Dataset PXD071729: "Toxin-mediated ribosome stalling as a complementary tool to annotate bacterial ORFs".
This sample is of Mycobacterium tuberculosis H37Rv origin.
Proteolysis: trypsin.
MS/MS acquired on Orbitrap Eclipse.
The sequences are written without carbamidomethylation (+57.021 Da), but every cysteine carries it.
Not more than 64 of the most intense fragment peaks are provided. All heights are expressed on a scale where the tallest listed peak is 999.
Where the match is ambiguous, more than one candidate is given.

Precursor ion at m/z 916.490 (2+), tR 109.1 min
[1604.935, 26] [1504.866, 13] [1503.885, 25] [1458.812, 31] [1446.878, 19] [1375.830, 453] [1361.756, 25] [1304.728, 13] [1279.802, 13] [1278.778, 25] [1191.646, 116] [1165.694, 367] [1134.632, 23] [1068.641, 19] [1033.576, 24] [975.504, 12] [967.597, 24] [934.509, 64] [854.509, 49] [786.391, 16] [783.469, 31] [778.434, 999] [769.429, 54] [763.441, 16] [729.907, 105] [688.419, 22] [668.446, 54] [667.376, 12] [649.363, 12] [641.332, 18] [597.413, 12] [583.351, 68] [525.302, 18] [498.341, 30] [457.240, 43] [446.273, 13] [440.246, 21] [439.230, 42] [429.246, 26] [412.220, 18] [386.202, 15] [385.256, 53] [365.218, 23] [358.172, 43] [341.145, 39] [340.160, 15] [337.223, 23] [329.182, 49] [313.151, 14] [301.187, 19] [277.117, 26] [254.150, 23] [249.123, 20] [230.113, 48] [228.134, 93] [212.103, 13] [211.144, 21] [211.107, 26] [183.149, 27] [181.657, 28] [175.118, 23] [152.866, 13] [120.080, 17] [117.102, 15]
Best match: FEPPGIGTVGNAFVSALR
Posterior probability: 0.99
Not ruled out: none
PTMs: none
Molecular formula: C84H130N22O24
Matched intensity: 45%
Protein match: Probable carboxylesterase Culp2 (cut2, P9WP41)
Protein positions: 57-74
Taxon: Mycobacterium tuberculosis
Interpreted peaks:
y16 2+ 778.434
y12 1191.646
y15 2+ 729.907
y9 934.509
y16-H2O 2+ 769.429
y15 1458.812
b2 277.117
y4-NH3 429.246
y14 1361.756
y10 1033.576
y11 1134.632
int. PPGI 365.218
y1 175.118
a2 249.123
b6 641.332
int. PGIGTV 525.302
immonium F 120.080
y7 763.441
y13 1304.728
y4 446.273
Probable co-eluting peptide: VQTGAPLPTLADAVLPLR (2+), giving b2 228.134, b3 329.182, y3 385.256, b4 386.202, b5 457.240, y4 498.341, b7 667.376, y6 668.446, y7 783.469, y8 854.509, y9 967.597, y10 1068.641, y11 1165.694, y12 1278.778, y13 1375.830, y15 1503.885, y16 1604.935